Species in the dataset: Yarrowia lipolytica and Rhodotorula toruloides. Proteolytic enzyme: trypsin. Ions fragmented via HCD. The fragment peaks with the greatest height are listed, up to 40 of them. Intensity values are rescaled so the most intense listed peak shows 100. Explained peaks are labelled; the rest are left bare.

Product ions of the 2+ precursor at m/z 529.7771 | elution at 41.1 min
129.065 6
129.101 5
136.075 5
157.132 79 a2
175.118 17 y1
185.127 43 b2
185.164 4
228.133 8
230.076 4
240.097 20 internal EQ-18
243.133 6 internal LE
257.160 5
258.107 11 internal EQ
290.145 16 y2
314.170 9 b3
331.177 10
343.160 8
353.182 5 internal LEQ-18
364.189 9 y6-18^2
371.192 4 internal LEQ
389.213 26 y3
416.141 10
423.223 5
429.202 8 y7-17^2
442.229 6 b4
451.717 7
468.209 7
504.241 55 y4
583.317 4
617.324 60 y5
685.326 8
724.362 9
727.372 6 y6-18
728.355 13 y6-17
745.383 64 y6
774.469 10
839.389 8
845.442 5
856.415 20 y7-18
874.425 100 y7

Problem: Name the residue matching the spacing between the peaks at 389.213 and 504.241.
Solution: gap=115.028; residue=aspartate (D); residue mass=115.027

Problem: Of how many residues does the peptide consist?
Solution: Residue count: 9.

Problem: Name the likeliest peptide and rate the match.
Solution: ALEQLDVDR
Est. probability: 99%